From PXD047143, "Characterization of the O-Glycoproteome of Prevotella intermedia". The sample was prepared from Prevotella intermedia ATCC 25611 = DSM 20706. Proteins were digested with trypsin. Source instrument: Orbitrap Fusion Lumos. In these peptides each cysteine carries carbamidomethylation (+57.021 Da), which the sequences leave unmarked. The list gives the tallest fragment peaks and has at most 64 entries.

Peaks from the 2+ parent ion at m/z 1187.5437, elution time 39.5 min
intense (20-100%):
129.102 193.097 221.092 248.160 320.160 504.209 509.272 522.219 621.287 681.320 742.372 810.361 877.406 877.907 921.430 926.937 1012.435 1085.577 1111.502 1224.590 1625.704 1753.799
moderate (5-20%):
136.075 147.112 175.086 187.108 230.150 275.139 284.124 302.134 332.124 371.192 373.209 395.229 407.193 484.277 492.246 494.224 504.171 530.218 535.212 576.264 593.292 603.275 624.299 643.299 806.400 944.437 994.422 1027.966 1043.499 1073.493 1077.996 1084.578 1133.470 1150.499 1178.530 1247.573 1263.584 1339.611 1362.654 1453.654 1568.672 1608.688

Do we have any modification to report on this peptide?
Yes. Modification list: oxidation on W14.

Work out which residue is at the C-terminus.
K, lysine.

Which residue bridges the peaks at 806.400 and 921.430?
Observed 115.030, residue mass 115.027, matched to aspartate (D).

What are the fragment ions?
129.102 y1-H2O | 136.075 immonium Y | 147.112 y1 | 187.108 int VS | 193.097 a2 | 221.092 b2 | 230.150 y2-H2O | 248.160 y2 | 284.124 int VSD-H2O | 302.134 int VSD | 320.160 b3 | 332.124 int W[Oxidation]E | 395.229 y3 | 407.193 b4 | 492.246 y4-NH3 | 494.224 a5 | 504.171 int W[Oxidation]EGD | 504.209 b5-H2O | 509.272 y4 | 522.219 b5 | 593.292 a6 | 603.275 b6-H2O | 621.287 b6 | 624.299 y5 | 681.320 y6 | 806.400 b8 | 810.361 y7 | 877.406 y15++ | 877.907 y15++ isotope | 921.430 b9 | 926.937 y16++ | 994.422 y8-H2O | 1012.435 y8 | 1027.966 y18++ | 1111.502 y9 | 1133.470 b11-NH3 | 1150.499 b11 | 1178.530 precursor-H2O++ | 1224.590 y10 | 1263.584 b12 | 1339.611 y11 | 1362.654 b13 | 1453.654 y12 | 1568.672 y13 | 1608.688 y14-NH3 | 1625.704 y14 | 1753.799 y15

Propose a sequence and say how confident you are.
1) GYVSDVKGDNDLVW[Oxidation]EGDNFTK	high, 90%

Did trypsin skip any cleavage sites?
Missed cleavage count: 1; located after K7.